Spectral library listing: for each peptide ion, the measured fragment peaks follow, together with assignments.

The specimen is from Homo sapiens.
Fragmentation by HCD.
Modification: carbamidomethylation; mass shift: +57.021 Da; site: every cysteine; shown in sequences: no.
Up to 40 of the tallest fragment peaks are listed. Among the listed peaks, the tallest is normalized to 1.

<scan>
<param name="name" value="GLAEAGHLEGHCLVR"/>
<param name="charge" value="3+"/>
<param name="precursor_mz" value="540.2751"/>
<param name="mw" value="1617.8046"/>
<MZ>102.055 102.091 110.071 115.050 120.081 129.102 130.086 136.076 143.118 171.112 173.091 173.128 175.119 195.088 201.087 242.149 251.149 266.124 438.208 466.202 483.570 483.910 484.238 547.302 560.789 580.292 589.297 624.815 680.328 680.833 684.358 689.335 692.346 708.331 724.855 725.356 727.864 741.381 870.421 983.507</MZ>
<rel_int>0.05 0.06 0.25 0.06 0.18 0.06 0.07 0.06 1.00 0.38 0.06 0.04 0.14 0.10 0.13 0.09 0.05 0.10 0.06 0.08 0.06 0.07 0.05 0.11 0.14 0.05 0.16 0.29 0.10 0.11 0.06 0.21 0.05 0.05 0.51 0.54 0.07 0.21 0.27 0.23</rel_int>
<label>"imm E" "" "imm H" "" "" "" "" "" "a2" "b2" "internal-AE-CO" "" "y1" "internal-GH" "internal-AE" "b3" "internal-HL" "internal-AGH" "" "" "y13+++" "" "" "y4" "y9++" "y10-H2O++" "y10++" "y11++" "y12-H2O++" "y12-H2O++ 13C" "y5" "y12++" "" "" "y13++" "y13++ 13C" "" "y6" "y7" "y8"</label>
</scan>
Est. probability: 99%

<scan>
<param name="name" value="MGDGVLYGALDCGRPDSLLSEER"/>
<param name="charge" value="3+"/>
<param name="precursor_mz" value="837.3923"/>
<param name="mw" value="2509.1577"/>
<MZ>175.118 187.108 199.180 213.086 227.102 242.149 249.134 283.140 298.139 304.095 304.161 329.144 361.117 432.190 460.187 502.227 704.287 709.837 733.340 767.853 823.897 828.754 833.433 848.374 859.911 887.922 960.958 969.452 974.994 1025.996 1045.514 1076.031 1104.035 1128.620 1148.538 1162.056 1168.509 1190.061 1215.639 1282.584</MZ>
<rel_int>0.24 0.09 0.11 0.09 0.08 0.14 0.08 0.09 0.08 0.11 0.11 0.10 0.14 0.27 0.17 0.14 0.09 0.32 0.09 0.09 0.09 0.08 0.22 0.13 0.12 0.67 0.09 1.00 0.13 0.96 0.11 0.10 0.09 0.22 0.12 0.08 0.09 0.14 0.12 0.14</rel_int>
<label>"y1" "" "" "internal-PD" "" "internal-GAL" "" "" "" "b3" "y2" "internal-GDGV" "b4" "a5" "b5" "y4-H2O" "" "y12++" "" "" "y14++" "" "y7" "" "" "y16++" "" "y17++" "" "y18++" "y9" "" "y20++" "" "" "" "" "y22++" "" ""</label>
</scan>
Est. probability: 99%

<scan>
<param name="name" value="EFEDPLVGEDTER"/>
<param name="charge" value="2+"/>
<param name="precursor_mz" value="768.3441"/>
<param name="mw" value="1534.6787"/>
<MZ>110.071 120.081 129.102 136.075 175.119 183.149 187.143 199.071 211.144 227.065 231.112 245.076 249.123 252.107 259.107 277.117 292.128 310.211 326.170 359.191 388.147 392.141 405.208 437.201 503.174 508.256 520.235 521.186 600.229 649.274 706.298 713.314 731.311 805.366 830.391 918.449 1015.503 1130.528 1259.575 1260.551</MZ>
<rel_int>0.06 0.16 0.09 0.07 0.12 0.20 0.05 0.05 0.18 0.06 0.37 0.13 0.44 0.04 0.28 0.18 0.06 0.05 0.08 0.09 0.10 0.06 0.17 0.04 0.13 0.22 0.09 0.04 0.18 0.06 1.00 0.04 0.05 0.43 0.08 0.12 0.85 0.17 0.10 0.05</rel_int>
<label>"" "imm F" "" "" "y1" "internal-PL-CO" "" "" "internal-PL" "internal-ED-H2O" "" "internal-ED" "a2" "" "b2-H2O" "b2" "" "internal-PLV" "internal-DPL" "" "b3-H2O" "internal-FED" "y3" "" "b4-H2O" "y9++" "y4" "b4" "b5-H2O" "y5" "y6" "b6-H2O" "" "y7" "b7" "y8" "y9" "y10" "y11" ""</label>
</scan>
Est. probability: 99%

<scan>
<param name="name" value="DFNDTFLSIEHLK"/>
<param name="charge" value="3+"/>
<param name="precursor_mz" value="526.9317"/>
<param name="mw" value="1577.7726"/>
<MZ>110.071 120.081 129.102 130.065 130.086 147.112 173.128 175.086 175.119 190.086 217.098 221.127 230.077 233.164 235.107 251.149 260.196 263.102 267.109 288.202 313.113 331.124 346.137 380.191 397.254 401.286 460.181 467.223 508.287 514.370 552.312 580.310 595.227 639.381 693.389 724.274 726.412 839.497 986.568 1087.615</MZ>
<rel_int>0.05 0.63 0.05 0.06 0.04 0.06 0.07 0.15 0.09 0.05 0.08 0.06 0.14 0.06 1.00 0.06 0.05 0.10 0.05 0.06 0.14 0.08 0.05 0.08 0.14 0.11 0.06 0.08 0.04 0.20 0.04 0.12 0.04 0.14 0.07 0.04 0.54 0.30 0.14 0.07</rel_int>
<label>"imm H" "imm F" "y1-H2O" "" "y1-NH3" "y1" "" "" "" "" "" "" "internal-ND" "" "a2" "internal-HL" "y2" "b2" "internal-EH" "" "internal-NDT-H2O" "internal-NDT" "" "internal-IEH" "y3" "" "" "internal-SIEH" "y4-H2O" "" "" "" "" "y5" "" "" "y6" "y7" "y8" "y9"</label>
</scan>
Est. probability: 99%